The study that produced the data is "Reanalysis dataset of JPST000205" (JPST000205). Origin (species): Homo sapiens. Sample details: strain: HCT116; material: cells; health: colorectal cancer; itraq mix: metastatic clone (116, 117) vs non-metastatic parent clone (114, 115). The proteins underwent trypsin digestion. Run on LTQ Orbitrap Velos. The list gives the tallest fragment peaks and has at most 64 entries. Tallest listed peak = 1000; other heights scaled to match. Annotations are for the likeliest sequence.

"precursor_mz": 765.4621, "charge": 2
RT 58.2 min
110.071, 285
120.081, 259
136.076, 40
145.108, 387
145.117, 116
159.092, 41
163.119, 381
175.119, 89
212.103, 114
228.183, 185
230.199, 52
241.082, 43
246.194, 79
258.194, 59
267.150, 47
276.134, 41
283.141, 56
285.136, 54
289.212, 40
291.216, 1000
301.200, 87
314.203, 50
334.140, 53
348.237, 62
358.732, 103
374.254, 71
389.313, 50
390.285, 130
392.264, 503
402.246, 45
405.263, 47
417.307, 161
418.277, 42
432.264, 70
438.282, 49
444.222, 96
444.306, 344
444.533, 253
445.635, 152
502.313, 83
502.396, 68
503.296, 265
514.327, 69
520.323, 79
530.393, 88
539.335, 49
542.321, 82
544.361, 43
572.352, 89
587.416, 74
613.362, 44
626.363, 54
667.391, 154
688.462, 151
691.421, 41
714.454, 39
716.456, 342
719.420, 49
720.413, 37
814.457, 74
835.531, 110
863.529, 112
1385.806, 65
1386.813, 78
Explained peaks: y1 (291.216) | y2 (392.264) | y3 (520.323) | y4 (667.391) | y5 (814.457) | b1 (417.307) | b2 (530.393) | b3 (587.416) | b4 (716.456) | b4++ (358.732) | b5 (863.529) | b5++ (432.264) | y2-H2O (374.254) | y3-H2O (502.313) | y3-NH3 (503.296) | a1 (389.313) | a2 (502.396) | a4 (688.462) | a5 (835.531) | int. FQ (276.134) | int. GEF (334.140) | imm. F (120.081) | cleaved tag (145.108)
Sequence: (itraq4)-K(itraq4)LGEFFQTK(itraq4)
Assignment confidence: secure, 99%
Lower-ranked matches: none
Formula: C64[13C]9H116N15[15N]3O17
Calculated monoisotopic mass: 1528.8979 Da
Error: +7.7 ppm
Share of listed intensity explained: 53%
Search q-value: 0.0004
From protein: 116 kDa U5 small nuclear ribonucleoprotein component (EFTUD2, Q15029)
Residues: 713-721
Neutral mass: 1528.910 Da
Stretches of unproven order: none